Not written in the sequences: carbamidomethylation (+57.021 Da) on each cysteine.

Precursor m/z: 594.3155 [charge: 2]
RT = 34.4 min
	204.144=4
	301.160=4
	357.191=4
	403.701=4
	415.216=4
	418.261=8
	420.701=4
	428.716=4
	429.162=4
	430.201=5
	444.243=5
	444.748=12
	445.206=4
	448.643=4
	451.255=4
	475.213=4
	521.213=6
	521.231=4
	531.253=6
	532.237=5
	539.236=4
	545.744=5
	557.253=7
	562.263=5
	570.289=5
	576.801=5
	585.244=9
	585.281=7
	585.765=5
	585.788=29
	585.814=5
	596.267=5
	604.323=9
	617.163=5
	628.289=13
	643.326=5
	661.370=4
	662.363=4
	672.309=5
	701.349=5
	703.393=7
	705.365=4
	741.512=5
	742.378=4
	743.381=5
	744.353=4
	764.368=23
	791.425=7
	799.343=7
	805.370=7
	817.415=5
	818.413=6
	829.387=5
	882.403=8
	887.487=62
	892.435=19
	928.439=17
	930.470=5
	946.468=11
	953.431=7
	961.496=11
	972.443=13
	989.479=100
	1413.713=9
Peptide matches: {"DGKPSVADSAIK": 0.90}
Formula: C50H86N14O19; Calculated monoisotopic mass: 1186.6194 Da; Share of listed intensity explained: 19%; Backbone bonds with an ion: 5 of 11; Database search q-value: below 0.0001; Protein: eIF-2-alpha kinase activator gcn1 (gcn1, Q10105); Residues: 159-170; Precursor neutral mass: 1186.616 Da; Residues whose order the peaks leave open: D1-K3, P4-S5, A7-D8, S9-A10, I11-K12
Matched peaks:
| m/z | ion |
|---|---|
| 418.26 | y4+ |
| 444.24 | y9++ |
| 585.81 | precursor-NH3++ |
| 604.32 | y6+ |
| 703.39 | y7+ |
| 887.49 | y9+ |
| 928.44 | b10+ |

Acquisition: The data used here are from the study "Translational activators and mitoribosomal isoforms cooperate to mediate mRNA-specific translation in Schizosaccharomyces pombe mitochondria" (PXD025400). Organism(s): Schizosaccharomyces pombe 927. Sample details: material: mitochondria; extract: anti-cMyc immunoprecipitate. Digestion was done with trypsin. Note that the instrument was timsTOF Pro.